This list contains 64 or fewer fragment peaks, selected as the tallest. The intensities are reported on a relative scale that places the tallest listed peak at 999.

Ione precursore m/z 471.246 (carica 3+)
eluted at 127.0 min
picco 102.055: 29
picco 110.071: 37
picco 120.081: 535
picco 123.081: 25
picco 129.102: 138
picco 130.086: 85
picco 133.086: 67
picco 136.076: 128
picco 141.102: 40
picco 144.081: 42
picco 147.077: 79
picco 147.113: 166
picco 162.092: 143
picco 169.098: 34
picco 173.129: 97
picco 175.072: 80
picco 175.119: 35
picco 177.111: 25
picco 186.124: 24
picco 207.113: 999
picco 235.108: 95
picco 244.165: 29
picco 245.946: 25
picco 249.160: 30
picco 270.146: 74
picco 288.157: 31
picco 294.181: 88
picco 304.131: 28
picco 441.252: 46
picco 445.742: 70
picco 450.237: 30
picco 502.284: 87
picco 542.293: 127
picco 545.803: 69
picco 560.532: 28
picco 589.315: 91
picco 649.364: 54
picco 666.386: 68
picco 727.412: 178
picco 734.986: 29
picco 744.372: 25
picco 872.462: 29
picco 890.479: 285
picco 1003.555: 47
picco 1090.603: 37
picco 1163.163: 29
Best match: SFSSLYK(+57.02)TFFK [probable, 90%]
PTMs: carbamidomethylation on K7
Protein's organism: Saccharomyces cerevisiae
Order not fixed by the main ion series: S1-F2
What each peak is:
147.113  y1
294.181  y2
441.252  y3
542.293  y4
727.412  y5
890.479  y6
445.742  y6²⁺
1003.555  y7
502.284  y7²⁺
1090.603  y8
545.803  y8²⁺
589.315  y9²⁺
235.108  b2
129.102  y1-H2O
130.086  y1-NH3
872.462  y6-H2O
304.131  b3-H2O
207.113  a2
147.077  internal SS-CO
175.072  internal SS
270.146  internal SSL-H2O
288.157  internal SSL
450.237  internal YK(+57.02)T
120.081  immonium F
136.076  immonium Y

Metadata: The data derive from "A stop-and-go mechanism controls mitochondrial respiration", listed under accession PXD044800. The sample derives from Saccharomyces cerevisiae. Sample conditions: material: mitochondria. The peptides come from proteins digested with trypsin. Spectrometer: Orbitrap Exploris 480.